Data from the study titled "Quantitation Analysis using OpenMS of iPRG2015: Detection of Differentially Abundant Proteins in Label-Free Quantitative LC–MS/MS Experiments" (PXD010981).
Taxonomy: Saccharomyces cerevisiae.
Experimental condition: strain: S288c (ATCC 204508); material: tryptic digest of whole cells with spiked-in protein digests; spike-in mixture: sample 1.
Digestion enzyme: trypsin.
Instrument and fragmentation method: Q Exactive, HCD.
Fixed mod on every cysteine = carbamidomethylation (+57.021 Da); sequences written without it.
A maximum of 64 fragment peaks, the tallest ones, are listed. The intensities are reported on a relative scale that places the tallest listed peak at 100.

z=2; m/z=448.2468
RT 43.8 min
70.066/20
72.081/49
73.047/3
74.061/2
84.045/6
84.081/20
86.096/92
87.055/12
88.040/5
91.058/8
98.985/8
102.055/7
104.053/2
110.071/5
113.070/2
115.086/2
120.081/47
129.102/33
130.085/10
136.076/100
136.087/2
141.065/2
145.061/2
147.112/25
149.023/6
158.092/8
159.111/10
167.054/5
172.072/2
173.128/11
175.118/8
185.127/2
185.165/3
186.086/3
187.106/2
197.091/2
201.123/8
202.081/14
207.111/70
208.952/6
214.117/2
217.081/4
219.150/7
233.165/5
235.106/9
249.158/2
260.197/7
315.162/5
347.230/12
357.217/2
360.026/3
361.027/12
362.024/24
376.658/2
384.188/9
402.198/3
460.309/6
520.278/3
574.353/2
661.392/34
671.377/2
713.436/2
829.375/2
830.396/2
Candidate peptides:
* AYSNISLK [0.99]
Modifications: none | Formula: C40H66N10O13 | Calculated monoisotopic mass: 894.4811 Da | Precursor mass error: -2.3 ppm | Explained intensity: 59% | Bonds covered: 6 of 7 | From protein: General negative regulator of transcription subunit 3 (NOT3, P06102) | Measured neutral mass: 894.479 Da | Residues whose order the peaks leave open: A1-Y2
Identified fragments:
- 136.076: imm(Y)
- 86.096: imm(L/I)
- 207.111: a2
- 661.392: y6
- 129.102: y1-H2O
- 147.112: y1
- 84.081: imm(K-NH3)
- 202.081: internal-SN
- 87.055: imm(N)
- 347.230: y3
- 173.128: internal-IS-CO
- 130.085: y1-NH3
- 235.106: b2
- 201.123: internal-IS
- 260.197: y2
- 460.309: y4
- 402.198: internal-SNIS
- 574.353: y5